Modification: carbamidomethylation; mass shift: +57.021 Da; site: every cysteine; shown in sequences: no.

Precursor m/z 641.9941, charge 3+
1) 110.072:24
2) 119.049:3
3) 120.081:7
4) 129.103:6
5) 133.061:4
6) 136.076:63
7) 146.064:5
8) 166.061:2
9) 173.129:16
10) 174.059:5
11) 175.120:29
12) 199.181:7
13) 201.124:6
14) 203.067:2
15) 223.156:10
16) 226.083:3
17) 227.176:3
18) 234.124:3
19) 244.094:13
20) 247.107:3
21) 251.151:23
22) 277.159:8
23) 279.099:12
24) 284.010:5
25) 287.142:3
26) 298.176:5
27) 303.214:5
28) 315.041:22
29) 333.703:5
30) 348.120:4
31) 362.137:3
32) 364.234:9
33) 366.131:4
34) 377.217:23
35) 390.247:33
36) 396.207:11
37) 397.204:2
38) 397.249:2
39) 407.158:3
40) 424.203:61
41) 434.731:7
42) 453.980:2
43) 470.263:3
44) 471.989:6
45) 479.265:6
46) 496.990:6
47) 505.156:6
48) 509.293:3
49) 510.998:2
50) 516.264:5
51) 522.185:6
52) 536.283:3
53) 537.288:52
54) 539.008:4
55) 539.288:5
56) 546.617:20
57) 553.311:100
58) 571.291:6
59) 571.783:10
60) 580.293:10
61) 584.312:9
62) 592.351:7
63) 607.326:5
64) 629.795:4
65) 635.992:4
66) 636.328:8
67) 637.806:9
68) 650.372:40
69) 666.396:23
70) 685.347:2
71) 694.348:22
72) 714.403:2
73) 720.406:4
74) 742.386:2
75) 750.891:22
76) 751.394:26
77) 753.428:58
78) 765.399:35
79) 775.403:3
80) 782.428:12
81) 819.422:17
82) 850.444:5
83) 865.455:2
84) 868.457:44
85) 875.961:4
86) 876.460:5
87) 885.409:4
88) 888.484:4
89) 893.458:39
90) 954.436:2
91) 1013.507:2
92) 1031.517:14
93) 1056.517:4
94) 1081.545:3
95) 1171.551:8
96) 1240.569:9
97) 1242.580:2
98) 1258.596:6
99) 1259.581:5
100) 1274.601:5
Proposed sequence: [+42.0106]-MLHLIDQYDSLYSKR
Probability correct: 0.99
Modifications: acetylation on the N-terminus | Chemical formula: C86H134N22O26S | Theoretical neutral mass: 1922.9560 Da | Precursor error: +2.3 ppm | Share of listed intensity explained: 87% | Organism: Homo sapiens | Observed mass: 1922.960 Da
Matched peaks: 553.311 is y4, 136.076 is Imm-Y, 424.203 is b3, 753.428 is y6, 537.288 is b4, 868.457 is y7, 650.372 is b5, 893.458 is b7, 765.399 is b6, 390.247 is y3, 175.120 is y1, 751.394 is y12²⁺ M+1, 110.072 is Imm-H, 377.217 is y6²⁺, 666.396 is y5, 251.151 is int(LH), 750.891 is y12²⁺, 694.348 is y11²⁺, 546.617 is y13³⁺, 819.422 is y13²⁺, 173.129 is int(SL-CO), 1031.517 is y8, 244.094 is int(DQ), 279.099 is int(YD), 396.207 is a3, 223.156 is int(LH-CO), 571.783 is y9-NH3²⁺, 580.293 is y9²⁺, 1240.569 is b10-H2O, 584.312 is y14³⁺, 637.806 is y10²⁺, 364.234 is int(LHL), 1171.551 is b9, 636.328 is parent-H2O³⁺ M+1, 277.159 is y4²⁺, 434.731 is y7²⁺, 199.181 is int(LI-CO), 522.185 is int(DQYD), 479.265 is int(HLID), 201.124 is int(SL), 571.291 is y9-H2O²⁺, 303.214 is y2, 174.059 is b1, 876.460 is y14²⁺ M+1, 146.064 is a1, 333.703 is y5²⁺, 1274.601 is y10, 516.264 is y8²⁺, 850.444 is y7-H2O, 348.120 is int(YDS-H2O), 635.992 is parent-H2O³⁺, 1056.517 is b8, 366.131 is int(YDS), 875.961 is y14²⁺, 629.795 is b10²⁺, 407.158 is int(DQY), 287.142 is b2, 536.283 is y4-NH3, 509.293 is a4, 470.263 is int(LIDQ), 227.176 is int(LI), 685.347 is y11-H2O²⁺, 203.067 is int(DS), 1013.507 is y8-H2O

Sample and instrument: The material is from Homo sapiens. Fragmentation type: HCD.